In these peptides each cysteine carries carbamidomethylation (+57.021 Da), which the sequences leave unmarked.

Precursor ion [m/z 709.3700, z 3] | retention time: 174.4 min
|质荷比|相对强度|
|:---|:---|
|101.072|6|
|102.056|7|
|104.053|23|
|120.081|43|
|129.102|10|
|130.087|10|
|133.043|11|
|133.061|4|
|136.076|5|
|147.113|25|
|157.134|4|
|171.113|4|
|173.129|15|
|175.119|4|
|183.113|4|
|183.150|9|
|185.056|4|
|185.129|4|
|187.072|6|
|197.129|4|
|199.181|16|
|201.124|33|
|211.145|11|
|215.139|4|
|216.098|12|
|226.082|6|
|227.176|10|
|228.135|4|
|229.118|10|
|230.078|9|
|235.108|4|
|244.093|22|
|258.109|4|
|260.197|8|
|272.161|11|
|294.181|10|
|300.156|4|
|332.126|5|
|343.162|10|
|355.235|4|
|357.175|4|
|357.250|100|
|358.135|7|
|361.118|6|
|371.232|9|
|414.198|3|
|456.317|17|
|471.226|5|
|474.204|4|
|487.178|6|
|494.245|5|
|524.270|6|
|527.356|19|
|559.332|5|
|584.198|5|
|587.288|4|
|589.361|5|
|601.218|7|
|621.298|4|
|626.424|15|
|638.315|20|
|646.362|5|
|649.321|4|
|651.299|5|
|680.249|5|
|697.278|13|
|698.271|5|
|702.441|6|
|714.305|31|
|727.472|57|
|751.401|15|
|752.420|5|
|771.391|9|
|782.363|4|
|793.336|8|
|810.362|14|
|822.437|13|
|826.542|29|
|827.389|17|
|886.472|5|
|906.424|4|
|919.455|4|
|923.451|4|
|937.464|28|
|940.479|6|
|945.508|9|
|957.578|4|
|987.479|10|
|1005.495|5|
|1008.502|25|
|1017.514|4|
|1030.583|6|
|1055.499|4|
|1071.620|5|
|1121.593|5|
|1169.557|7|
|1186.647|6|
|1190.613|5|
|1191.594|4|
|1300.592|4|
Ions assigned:
147.113  y1
260.197  y2
357.250  y3
456.317  y4
527.356  y5
626.424  y6
727.472  y7
826.542  y8
957.578  y9
1071.620  y10
1186.647  y11
244.093  b2
358.135  b3
487.178  b4
601.218  b5
714.305  b6
827.389  b7
940.479  b8
1055.499  b9
1169.557  b10
1300.592  b11
129.102  y1-H2O
130.087  y1-NH3
355.235  y7-H2O++
226.082  b2-H2O
584.198  b5-NH3
697.278  b6-NH3
810.362  b7-NH3
923.451  b8-NH3
216.098  a2
171.113  internal VA
173.129  internal VT-CO
183.113  internal VT-H2O
183.150  internal PL-CO
197.129  internal VP
199.181  internal LL-CO
201.124  internal VT
211.145  internal PL
227.176  internal LL
228.135  internal NL
229.118  internal LD
230.078  internal DN
272.161  internal TVA
343.162  internal LDN
357.175  internal ENL
361.118  internal DNM
371.232  internal VTVA
474.204  internal LDNM
102.056  imm. E
104.053  imm. M
Candidate peptides:
1. NENENLLLDNMVTVAVPLK [90%]
Modifications: none
Calculated monoisotopic mass: 2125.1089 Da
Error: -9.7 ppm
Explained intensity: 64%
Bonds covered: 17 of 18
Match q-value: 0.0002
Species: Gallus gallus
Observed mass: 2125.088 Da

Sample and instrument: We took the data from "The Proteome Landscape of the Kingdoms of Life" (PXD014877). The enzyme used for digestion was trypsin. Spectra were acquired by HCD fragmentation; the instrument was Q Exactive.